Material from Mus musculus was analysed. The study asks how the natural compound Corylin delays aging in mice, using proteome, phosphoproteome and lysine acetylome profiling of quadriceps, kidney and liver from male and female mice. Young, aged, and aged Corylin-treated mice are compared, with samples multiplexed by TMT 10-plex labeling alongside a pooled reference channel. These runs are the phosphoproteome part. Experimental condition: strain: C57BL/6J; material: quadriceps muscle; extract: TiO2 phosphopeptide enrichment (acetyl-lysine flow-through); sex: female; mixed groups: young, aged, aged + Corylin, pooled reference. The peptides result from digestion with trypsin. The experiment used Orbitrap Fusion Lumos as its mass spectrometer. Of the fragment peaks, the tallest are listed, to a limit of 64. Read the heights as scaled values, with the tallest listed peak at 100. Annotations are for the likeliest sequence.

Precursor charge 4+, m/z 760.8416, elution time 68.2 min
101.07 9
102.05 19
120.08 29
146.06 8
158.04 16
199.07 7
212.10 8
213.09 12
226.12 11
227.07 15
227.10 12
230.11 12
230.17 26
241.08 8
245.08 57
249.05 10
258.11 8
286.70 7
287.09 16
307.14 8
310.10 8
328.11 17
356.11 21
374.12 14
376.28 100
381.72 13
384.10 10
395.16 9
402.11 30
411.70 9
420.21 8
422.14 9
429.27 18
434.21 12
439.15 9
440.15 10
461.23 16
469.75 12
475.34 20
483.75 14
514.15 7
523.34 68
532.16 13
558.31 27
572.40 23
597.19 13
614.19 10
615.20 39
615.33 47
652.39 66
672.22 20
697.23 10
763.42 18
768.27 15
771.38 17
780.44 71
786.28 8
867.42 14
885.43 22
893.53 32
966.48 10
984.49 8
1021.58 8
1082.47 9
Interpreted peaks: y1 (376.28); y2 (523.34); y3 (652.39); y4 (780.44); y5 (893.53); y6 (1021.58); b3 (429.27); b4 (558.31); b5 (615.33); b9 (1082.47); y4-NH3 (763.42); y4-H2O++ (381.72); b7-H3PO4 (771.38); b8-H3PO4 (885.43); b9-H3PO4 (984.49); QT-H2O internal (212.10); QT internal (230.11); QE internal (258.11); immonium Q (101.07); immonium E (102.05); immonium F (120.08); intact tag (230.17)
Peptide call: (+229.16)-AGAEGSS(+79.97)NVFS(+79.97)MFDQTQIQEFK(+229.16) picked at isotope +1 (prob. 45%); (+229.16)-AGAEGS(+79.97)SNVFS(+79.97)MFDQTQIQEFK(+229.16) picked at isotope +1 (prob. 25%); (+229.16)-AGAEGSS(+79.97)NVFS(+79.97)MFDQ(+0.98)TQIQEFK(+229.16) (prob. 10%); (+229.16)-AGAEGSS(+79.97)NVFSMFDQT(+79.97)QIQEFK(+229.16) picked at isotope +1 (prob. 10%)
Protein: Myosin regulatory light chain 11 (Myl11, P97457); Residues: 10-31; Observed mass: 3039.337 Da (M+1 peak)